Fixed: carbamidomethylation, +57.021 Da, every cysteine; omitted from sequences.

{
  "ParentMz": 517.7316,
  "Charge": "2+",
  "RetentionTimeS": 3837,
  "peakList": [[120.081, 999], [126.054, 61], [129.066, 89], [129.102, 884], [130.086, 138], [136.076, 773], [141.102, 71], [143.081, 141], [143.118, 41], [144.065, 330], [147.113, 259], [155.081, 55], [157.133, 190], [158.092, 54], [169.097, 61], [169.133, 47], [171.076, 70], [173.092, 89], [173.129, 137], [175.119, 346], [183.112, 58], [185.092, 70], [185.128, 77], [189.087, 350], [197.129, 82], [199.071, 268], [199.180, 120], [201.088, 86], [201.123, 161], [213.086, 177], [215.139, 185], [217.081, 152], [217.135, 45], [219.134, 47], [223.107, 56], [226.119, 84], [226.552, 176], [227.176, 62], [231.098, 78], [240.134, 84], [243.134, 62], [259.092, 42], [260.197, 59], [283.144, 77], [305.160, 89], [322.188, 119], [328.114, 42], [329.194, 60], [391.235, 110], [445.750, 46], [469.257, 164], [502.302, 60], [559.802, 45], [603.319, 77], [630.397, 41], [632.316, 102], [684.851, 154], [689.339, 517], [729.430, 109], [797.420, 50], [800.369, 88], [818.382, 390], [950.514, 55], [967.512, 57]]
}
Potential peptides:
1. DTEGYFFR: firm, 99%
Mods: none | Elemental formula: C48H63N11O15 | Calculated mass: 1033.4505 Da | Explained intensity: 48% | Cleavages seen: 6 of 7 | Protein match: Uncharacterized protein (Ferpe_0254, H9UA57) | Protein positions: 120-127
Fragment matches:
- 175.119: y1
- 322.188: y2
- 469.257: y3
- 632.316: y4
- 689.339: y5
- 818.382: y6
- 217.081: b2
- 158.092: y1-NH3
- 305.160: y2-NH3
- 800.369: y6-H2O
- 199.071: b2-H2O
- 328.114: b3-H2O
- 189.087: a2
- 213.086: int. TE-H2O
- 231.098: int. TE
- 120.081: Imm-F
- 136.076: Imm-Y

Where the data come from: Source species: Fervidobacterium pennivorans DSM 9078. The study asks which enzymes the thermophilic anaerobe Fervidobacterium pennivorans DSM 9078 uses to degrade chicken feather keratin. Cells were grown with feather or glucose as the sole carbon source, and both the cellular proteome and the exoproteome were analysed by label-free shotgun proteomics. Recorded for this sample: strain: DSM 9078; genome: CP003260. Protease for the digest: trypsin. The mass spectrometer was Orbitrap Exploris 480.